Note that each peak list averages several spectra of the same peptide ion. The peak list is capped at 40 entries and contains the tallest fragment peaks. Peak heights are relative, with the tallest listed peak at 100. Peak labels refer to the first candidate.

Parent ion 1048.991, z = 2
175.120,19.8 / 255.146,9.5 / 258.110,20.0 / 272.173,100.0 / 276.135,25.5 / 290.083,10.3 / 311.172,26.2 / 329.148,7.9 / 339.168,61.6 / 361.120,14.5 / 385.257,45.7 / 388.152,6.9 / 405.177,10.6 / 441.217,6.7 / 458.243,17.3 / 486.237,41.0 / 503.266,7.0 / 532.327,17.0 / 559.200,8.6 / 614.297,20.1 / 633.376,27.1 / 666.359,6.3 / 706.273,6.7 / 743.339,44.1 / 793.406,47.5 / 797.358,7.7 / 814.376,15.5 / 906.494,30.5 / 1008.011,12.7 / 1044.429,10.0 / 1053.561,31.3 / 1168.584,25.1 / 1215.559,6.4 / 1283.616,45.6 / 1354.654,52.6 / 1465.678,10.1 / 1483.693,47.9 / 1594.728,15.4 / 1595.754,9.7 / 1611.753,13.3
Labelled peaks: 175.12 (y1), 272.17 (y2), 385.26 (y3), 532.33 (y4), 633.38 (y5), 793.41 (y6), 906.49 (y7), 1053.56 (y8), 1168.58 (y9), 1283.62 (y10), 1354.65 (y11), 1483.69 (y12), 1611.75 (y13), 339.17 (b3), 486.24 (b4), 614.30 (b5), 743.34 (b6), 814.38 (b7), 1044.43 (b9), 255.15 (y2-NH3), 1465.68 (y12-H2O), 1594.73 (y13-NH3), 797.36 (b7-NH3), 311.17 (a3), 458.24 (a4), 258.11 (internal QE), 276.14 (internal FQ), 329.15 (internal QEA), 405.18 (internal FQE), 503.27 (internal NLFQ), 1595.75 (y13-NH3 iso1)
Sequences that fit:
#1 Q[Gln->pyro-Glu]NLFQEADDFLC[Carbamidomethyl]TFLPR [99%]
Cleavages seen: 14 of 16
Protein match: Proteasome activator complex subunit 2 (Psme2, P97372)

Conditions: Material from Mus musculus was analysed. Frag. method: HCD.